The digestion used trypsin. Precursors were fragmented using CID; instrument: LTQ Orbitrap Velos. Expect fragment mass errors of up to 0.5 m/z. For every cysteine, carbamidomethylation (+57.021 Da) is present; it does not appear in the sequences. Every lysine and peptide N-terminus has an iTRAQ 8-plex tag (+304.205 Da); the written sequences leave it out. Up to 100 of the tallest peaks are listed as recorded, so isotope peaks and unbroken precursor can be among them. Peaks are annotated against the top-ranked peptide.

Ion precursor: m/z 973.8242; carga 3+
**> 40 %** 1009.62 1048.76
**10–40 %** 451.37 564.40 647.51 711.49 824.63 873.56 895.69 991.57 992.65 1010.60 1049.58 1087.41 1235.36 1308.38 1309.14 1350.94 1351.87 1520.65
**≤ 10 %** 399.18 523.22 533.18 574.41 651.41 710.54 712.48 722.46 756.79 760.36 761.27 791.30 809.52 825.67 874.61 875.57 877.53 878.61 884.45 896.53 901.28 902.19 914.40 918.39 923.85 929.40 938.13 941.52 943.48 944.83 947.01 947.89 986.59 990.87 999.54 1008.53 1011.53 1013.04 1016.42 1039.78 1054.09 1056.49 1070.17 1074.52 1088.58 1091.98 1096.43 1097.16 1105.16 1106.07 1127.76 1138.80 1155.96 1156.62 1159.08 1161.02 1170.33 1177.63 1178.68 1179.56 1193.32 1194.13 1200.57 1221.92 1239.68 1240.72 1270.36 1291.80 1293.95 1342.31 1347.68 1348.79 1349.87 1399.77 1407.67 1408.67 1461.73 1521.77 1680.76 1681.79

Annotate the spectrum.
y(1) (451.37), y(2) (564.40), y(3) (711.49), y(4) (824.63), y(5) (895.69), y(7) (1138.80), y(8) (1239.68), y(9) (1399.77), b(1) (523.22), b(2) (651.41), b(3) (722.46), b(4) (809.52), b(8) (1177.63), b(10) (1407.67), b(11) (1520.65), b(12) (1680.76), b(16)++ (1048.76), b(17)++ (1105.16), b(18)++ (1178.68), b(19)++ (1235.36), b(6)-H2O or y(6)-H2O (991.57), y(6) or b(6) (1009.62), y(3) isotope (712.48), y(4) isotope (825.67), y(8) isotope (1240.72), b(10) isotope (1408.67), b(11) isotope (1521.77), b(12) isotope (1681.79)

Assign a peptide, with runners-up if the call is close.
W[+31.9898]QASSLPADDLCTENAIM[+15.9949]LK (confidence 90%)

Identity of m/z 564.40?
For m/z 564.40, the assignment is y(2): the last 2 residues (LK), charge 1+.

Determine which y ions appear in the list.
y1, y2, y3, y4, y5, y7, y8 and y9.

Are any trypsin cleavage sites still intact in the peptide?
None.

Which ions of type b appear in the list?
b1, b2, b3, b4, b8, b10, b11, b12, b16, b17, b18 and b19.